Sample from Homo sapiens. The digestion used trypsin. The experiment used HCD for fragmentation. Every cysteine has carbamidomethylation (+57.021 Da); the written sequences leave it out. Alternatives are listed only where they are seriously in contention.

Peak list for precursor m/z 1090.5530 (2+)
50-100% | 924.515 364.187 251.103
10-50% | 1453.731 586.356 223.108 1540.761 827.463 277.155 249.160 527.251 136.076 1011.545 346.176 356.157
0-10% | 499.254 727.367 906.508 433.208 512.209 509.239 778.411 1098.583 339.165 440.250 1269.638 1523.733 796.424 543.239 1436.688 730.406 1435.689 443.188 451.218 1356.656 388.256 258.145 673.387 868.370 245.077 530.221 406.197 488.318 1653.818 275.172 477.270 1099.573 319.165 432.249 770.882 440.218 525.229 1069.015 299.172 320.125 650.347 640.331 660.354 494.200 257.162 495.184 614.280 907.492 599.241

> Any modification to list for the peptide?
The answer is no.

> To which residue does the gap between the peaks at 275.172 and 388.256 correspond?
A difference of 113.084 is observed; it matches leucine or isoleucine (L/I), residue mass 113.084.

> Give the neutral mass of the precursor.
The m/z less the proton mass (1.00728), all multiplied by 2, is 2179.091 Da.

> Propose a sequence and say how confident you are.
SYLYLSPSGNSSPPGSPTLQK (prob. 0.99)

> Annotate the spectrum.
275.172 y2 | 388.256 y3 | 586.356 y5 | 673.387 y6 | 730.406 y7 | 827.463 y8 | 924.515 y9 | 1011.545 y10 | 1098.583 y11 | 1269.638 y13 | 1453.731 y15 | 1540.761 y16 | 770.882 y16^2 | 251.103 b2 | 364.187 b3 | 527.251 b4 | 640.331 b5 | 727.367 b6 | 257.162 y2-18 | 258.145 y2-17 | 906.508 y9-18 | 907.492 y9-17 | 1436.688 y15-17 | 1523.733 y16-17 | 346.176 b3-18 | 509.239 b4-18 | 223.108 a2 | 499.254 a4 | 249.160 int(YL-28) | 277.155 int(YL) | 339.165 int(SPPG) | 356.157 int(PSGN) | 440.218 int(YLY) | 440.250 int(PTLQ) | 443.188 int(PSGNS) | 477.270 int(LYLS) | 530.221 int(PSGNSS) | 136.076 Imm-Y

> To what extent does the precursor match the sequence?
m/z calculated: 1090.5471. Resulting error: +5.4 ppm.

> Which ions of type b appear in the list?
b2, b3, b4, b5 and b6.

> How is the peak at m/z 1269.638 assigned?
The peak at m/z 1269.638 is y13: the last 13 residues (GNSSPPGSPTLQK), charge 1+.